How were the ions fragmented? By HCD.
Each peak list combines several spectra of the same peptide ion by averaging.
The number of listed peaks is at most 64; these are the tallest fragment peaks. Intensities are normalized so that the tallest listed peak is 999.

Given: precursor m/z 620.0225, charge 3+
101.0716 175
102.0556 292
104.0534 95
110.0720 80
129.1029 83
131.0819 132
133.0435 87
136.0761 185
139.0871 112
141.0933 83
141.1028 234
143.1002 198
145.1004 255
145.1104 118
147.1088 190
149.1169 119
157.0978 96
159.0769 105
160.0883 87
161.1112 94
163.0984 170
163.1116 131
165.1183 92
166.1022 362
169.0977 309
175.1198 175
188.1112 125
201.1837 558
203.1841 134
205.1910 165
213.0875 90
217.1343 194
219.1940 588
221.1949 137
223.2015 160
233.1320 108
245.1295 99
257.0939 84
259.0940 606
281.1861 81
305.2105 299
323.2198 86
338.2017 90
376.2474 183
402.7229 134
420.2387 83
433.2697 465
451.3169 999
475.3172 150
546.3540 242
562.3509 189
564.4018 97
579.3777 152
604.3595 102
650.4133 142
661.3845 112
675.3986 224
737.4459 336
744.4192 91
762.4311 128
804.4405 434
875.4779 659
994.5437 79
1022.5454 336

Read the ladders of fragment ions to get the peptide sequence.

The neutral mass of the precursor (m/z 620.0225, 3+) is 1857.046 Da.

Starting from water plus a proton (19.018), the y series reads from the C-terminus:
y1 451.3169: +432.2991 = K(+304.21)
y2 579.3777: +128.0608 = Q
y3 650.4133: +71.0356 = A
y4 737.4459: +87.0326 = S
Gap from the last y ion to MH+: 1120.61 = a stretch of undetermined residues

b-ion ladder, read starting at the N-terminus, from a single proton (1.007):
b1 433.2697: +432.2624 = Q with the terminal +304.21
b2 546.3540: +113.0843 = L/I
b3 675.3986: +129.0446 = E
b4 804.4405: +129.0419 = E
b5 875.4779: +71.0374 = A
b6 1022.5454: +147.0675 = F

Joining the ladders at b 1022.5454 and y 737.4459: 99.07 = V

For the matched peptide, [+304.2054]-QLEEAFVSAQK[+304.2054], the calculated mass is 1857.046 Da. Note that the steps do not separate L from I.

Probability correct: 99%
Peak annotations: 101.0716 [Imm-Q], 102.0556 [Imm-E], 305.2105 [tag ion], 433.2697 [b1], 451.3169 [y1], 546.3540 [b2], 562.3509 [y2-NH3], 579.3777 [y2], 650.4133 [y3], 675.3986 [b3], 737.4459 [y4], 804.4405 [b4], 875.4779 [b5], 994.5437 [a6], 1022.5454 [b6]